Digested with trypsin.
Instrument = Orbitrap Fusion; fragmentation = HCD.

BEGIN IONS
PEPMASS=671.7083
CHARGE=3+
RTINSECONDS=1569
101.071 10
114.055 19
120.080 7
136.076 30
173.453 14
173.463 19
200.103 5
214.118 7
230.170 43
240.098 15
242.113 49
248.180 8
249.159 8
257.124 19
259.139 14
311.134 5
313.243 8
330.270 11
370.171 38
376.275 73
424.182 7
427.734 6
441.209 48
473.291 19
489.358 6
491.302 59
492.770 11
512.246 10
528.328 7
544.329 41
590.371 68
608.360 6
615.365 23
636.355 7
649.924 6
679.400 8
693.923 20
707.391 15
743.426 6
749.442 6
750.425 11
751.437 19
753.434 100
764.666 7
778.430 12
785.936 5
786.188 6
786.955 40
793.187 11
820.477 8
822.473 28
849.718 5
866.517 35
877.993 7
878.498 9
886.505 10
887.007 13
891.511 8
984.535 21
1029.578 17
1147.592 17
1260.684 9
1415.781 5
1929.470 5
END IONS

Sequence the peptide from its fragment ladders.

Since the precursor at m/z 671.7083 has charge 3+, its neutral mass is 2012.103 Da.

Take water plus a proton (19.018) as the start and read the y series from the C-terminus:
y1 376.275: +357.257 = K(+229.16)
y2 491.302: +115.027 = D
y3 590.371: +99.069 = V
y4 753.434: +163.063 = Y
y5 866.517: +113.083 = L/I
y6 1029.578: +163.061 = Y
Taking the last y ion from MH+ leaves 983.53 = an unresolved gap

The b ions, taken from the N-terminus, build up from a proton (1.007):
b1 114.055: +113.048 = A with the terminal +42.01
b2 242.113: +128.058 = Q
b3 370.171: +128.058 = Q
b4 441.209: +71.038 = A
b5 512.246: +71.037 = A
b7 984.535: +472.289 = a mass that would fit D + K(+229.16)
b8 1147.592: +163.057 = Y
b9 1260.684: +113.092 = L/I

Sequence with mass gaps: [Acetyl]-AQQAA[472.289 Da]YLYVDK[TMT6plex]. Read L as L or I.

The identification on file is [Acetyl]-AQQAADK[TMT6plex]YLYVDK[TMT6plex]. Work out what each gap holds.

DK[TMT6plex] weighs 472.285, for the gap of 472.289.
Calculated mass 2012.098 Da; observed 2012.103 Da.

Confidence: secure, 99%
Fragment annotation: imm. Q at 101.071, b1+ at 114.055, imm. Y at 136.076, int QA at 200.103, a2+ at 214.118, whole tag at 230.170, b2+ at 242.113, int QQ at 257.124, b3+ at 370.171, y1+ at 376.275, b4-NH3+ at 424.182, b4+ at 441.209, y2-H2O+ at 473.291, y2+ at 491.302, b7++ at 492.770, b5+ at 512.246, int ADK[TMT6plex] at 544.329, y3+ at 590.371, int AADK[TMT6plex] at 615.365, int DK[TMT6plex]Y at 636.355, y7++ at 693.923, int ADK[TMT6plex]Y at 707.391, int DK[TMT6plex]YL at 749.442, y8++ at 751.437, y4+ at 753.434, y9++ at 786.955, y10++ at 822.473, y5+ at 866.517, y11-NH3++ at 877.993, y11-NH3++ 13C at 878.498, y11++ at 886.505, y11++ 13C at 887.007, b7+ at 984.535, y6+ at 1029.578, b8+ at 1147.592, b9+ at 1260.684